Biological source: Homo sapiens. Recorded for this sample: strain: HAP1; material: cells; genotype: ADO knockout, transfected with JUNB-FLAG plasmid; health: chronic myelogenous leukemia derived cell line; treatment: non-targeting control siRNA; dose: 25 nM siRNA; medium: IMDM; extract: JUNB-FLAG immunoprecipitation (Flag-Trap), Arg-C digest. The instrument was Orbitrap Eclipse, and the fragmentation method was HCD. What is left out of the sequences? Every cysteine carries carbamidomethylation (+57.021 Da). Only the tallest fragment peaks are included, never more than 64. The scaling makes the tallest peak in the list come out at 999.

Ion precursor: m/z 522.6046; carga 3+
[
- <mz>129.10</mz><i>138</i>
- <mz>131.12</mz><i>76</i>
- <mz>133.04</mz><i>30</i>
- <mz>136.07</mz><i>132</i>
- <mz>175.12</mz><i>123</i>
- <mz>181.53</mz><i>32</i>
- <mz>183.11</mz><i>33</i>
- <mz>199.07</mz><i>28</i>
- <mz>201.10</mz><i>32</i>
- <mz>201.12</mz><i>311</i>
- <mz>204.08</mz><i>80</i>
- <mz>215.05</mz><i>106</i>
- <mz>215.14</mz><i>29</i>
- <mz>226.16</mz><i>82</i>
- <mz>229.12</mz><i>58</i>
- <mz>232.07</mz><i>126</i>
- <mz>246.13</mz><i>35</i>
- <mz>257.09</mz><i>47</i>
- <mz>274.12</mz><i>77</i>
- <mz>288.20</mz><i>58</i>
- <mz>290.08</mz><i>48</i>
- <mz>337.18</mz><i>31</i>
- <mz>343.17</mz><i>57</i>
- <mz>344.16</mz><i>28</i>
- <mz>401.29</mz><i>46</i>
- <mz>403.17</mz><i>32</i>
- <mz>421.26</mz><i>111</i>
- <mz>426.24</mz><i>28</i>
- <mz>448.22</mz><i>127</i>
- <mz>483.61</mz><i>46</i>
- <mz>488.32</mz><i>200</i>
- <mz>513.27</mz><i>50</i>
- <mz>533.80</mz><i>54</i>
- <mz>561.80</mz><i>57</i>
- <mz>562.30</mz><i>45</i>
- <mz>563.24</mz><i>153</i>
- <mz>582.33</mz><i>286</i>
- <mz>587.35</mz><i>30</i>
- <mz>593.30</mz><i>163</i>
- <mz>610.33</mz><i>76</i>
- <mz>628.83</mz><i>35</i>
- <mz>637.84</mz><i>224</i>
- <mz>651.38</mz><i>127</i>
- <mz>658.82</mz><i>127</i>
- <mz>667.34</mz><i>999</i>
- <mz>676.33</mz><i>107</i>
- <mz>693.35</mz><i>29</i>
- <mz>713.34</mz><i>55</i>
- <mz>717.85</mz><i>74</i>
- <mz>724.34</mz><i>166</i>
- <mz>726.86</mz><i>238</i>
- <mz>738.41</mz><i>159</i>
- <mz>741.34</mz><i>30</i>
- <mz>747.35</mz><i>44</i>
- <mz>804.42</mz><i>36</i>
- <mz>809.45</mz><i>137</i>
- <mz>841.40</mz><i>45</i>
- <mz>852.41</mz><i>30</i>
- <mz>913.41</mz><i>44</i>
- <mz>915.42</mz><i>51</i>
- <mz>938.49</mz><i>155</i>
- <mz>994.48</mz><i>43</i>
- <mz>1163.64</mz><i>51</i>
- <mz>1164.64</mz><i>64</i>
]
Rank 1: LCEPKEASYSLIR
Assignment confidence: firm, 99%
Not ruled out: -
Modifications: only the fixed ones; Formula: C68H112N18O22S; Mass error: +0.0 ppm; Share of listed intensity explained: 39%; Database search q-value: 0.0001; Protein match: Heterochromatin protein 1-binding protein 3 (HP1BP3, Q5SSJ5); Residues: 270-282; Organism: Homo sapiens
Peak identities: 133.04 is C(cam) immonium, 136.07 is Y immonium, 175.12 is y(1), 246.13 is a(2), 274.12 is b(2), 288.20 is y(2), 401.29 is y(3), 403.17 is b(3), 488.32 is y(4), 513.27 is int. PKEAS, 533.80 is y(9)++, 582.33 is y(10)++, 637.84 is y(11)-H2O++, 651.38 is y(5), 676.33 is int. PKEASY, 717.85 is y(12)-H2O++, 726.86 is y(12)++, 738.41 is y(6), 809.45 is y(7), 915.42 is b(8), 938.49 is y(8), 1163.64 is y(10), 1164.64 is y(10) isotope
Probably co-isolated: ACPREVQMGDFVR, 3+, precursor 522.25. Ions: 232.07 is b(2), 421.26 is y(3), 593.30 is y(5), 713.34 is b(6), 724.34 is y(6), 841.40 is b(7), 852.41 is y(7)